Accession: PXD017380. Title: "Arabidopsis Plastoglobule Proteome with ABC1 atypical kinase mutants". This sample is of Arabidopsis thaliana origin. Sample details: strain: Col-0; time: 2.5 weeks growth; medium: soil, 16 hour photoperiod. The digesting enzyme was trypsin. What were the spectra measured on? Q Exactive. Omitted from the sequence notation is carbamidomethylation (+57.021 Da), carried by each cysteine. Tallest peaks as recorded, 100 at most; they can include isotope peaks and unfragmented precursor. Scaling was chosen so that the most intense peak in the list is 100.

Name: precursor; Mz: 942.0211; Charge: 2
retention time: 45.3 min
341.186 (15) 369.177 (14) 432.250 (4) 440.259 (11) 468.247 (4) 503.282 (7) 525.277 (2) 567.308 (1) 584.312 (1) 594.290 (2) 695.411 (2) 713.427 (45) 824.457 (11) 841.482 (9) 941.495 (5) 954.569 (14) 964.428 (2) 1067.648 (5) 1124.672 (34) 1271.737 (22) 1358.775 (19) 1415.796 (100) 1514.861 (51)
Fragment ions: y4 = 432.250, y5 = 503.282, y7 = 713.427, y8 = 841.482, y9 = 954.569, y10 = 1067.648, y11 = 1124.672, y12 = 1271.737, y13 = 1358.775, y14 = 1415.796, y15 = 1514.861, b4 = 369.177, b5 = 468.247, b6 = 525.277, y7-H2O = 695.411, y8-NH3 = 824.457, b7-H2O = 594.290, a4 = 341.186
Suggested sequence: GPDVVGSFGLLQPLADGLK - 99%
PTMs: none
Chemical formula: C86H139N21O26
Calculated mass: 1882.0200 Da
Precursor mass error: +4.1 ppm
Bonds covered: 11 of 18
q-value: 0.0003
Measured neutral mass: 1882.028 Da
Stretches of unproven order: G1-V4, P13-L14, D16-K19